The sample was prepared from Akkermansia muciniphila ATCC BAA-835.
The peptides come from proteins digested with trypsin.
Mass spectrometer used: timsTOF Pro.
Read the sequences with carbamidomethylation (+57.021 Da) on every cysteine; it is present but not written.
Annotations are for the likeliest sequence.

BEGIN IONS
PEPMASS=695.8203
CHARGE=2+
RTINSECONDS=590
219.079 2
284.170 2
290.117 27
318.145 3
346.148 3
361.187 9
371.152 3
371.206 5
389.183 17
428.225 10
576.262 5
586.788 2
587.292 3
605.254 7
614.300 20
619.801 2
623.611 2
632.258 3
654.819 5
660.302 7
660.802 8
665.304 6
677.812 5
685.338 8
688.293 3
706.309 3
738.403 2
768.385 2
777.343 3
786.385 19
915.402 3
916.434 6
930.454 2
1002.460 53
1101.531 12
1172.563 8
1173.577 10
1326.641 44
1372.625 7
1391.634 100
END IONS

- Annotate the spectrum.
  y2 284.170
y3 371.206
y4 428.225
y5 614.300
y6 685.338
y7 786.385
y9 1002.460
y10 1101.531
y11 1172.563
y11++ 586.788
y12++ 660.302
b2 219.079
b3 290.117
b4 389.183
b6 605.254
b7 706.309
b8 777.343
y7-H2O 768.385
b7-H2O 688.293
a4 361.187
internal M[+15.9949]AV 318.145
y11++ isotope 587.292
y12++ isotope 660.802
y11 isotope 1173.577

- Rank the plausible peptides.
  AM[+15.9949]AVSETAWGSHK (prob. 99%)